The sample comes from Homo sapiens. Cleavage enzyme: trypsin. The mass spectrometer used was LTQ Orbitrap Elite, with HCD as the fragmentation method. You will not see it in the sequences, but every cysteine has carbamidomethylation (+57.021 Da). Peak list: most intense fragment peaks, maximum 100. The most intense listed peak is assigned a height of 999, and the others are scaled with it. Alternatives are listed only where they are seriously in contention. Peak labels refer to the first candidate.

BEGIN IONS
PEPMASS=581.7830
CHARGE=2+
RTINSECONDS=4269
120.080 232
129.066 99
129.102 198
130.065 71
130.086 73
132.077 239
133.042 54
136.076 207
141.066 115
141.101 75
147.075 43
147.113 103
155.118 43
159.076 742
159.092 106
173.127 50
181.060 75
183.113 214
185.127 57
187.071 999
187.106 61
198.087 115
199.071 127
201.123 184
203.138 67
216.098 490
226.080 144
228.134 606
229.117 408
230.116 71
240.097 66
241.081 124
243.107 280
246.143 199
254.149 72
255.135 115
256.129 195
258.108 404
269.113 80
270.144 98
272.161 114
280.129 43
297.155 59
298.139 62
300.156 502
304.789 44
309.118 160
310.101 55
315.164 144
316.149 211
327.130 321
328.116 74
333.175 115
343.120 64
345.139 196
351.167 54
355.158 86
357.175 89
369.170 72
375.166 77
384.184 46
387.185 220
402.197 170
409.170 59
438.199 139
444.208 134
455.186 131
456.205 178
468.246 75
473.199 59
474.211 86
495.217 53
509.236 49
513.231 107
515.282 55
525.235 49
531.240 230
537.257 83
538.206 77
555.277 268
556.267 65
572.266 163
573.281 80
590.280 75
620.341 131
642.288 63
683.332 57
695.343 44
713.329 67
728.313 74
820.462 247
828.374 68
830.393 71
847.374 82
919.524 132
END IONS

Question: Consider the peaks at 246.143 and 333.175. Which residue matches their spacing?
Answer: The peaks are 87.032 apart, matching serine (S) with residue mass 87.032.

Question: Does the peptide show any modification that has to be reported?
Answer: No, there is none to report.

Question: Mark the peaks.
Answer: 246.143 y2 +QV, 333.175 y3 +S, 590.280 y5 +QE, 187.071 b2 +DA, 300.156 b3 +L, 387.185 b4 +S, 474.211 b5 +S, 573.281 b6 +V, 830.393 b8 +QE, 228.134 y2-H2O, 229.117 y2-NH3, 315.164 y3-H2O, 316.149 y3-NH3, 444.208 y4-H2O, 572.266 y5-H2O, 369.170 b4-H2O, 456.205 b5-H2O, 555.277 b6-H2O, 683.332 b7-H2O, 159.076 a2, 272.161 a3, 327.130 internal QES-H2O, 345.139 internal QES, 357.175 internal VQE, 402.197 internal SSVQ, 473.199 internal QESQ

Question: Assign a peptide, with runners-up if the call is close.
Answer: DALSSVQESQV
Est. probability: 99%
Alternatives: none in contention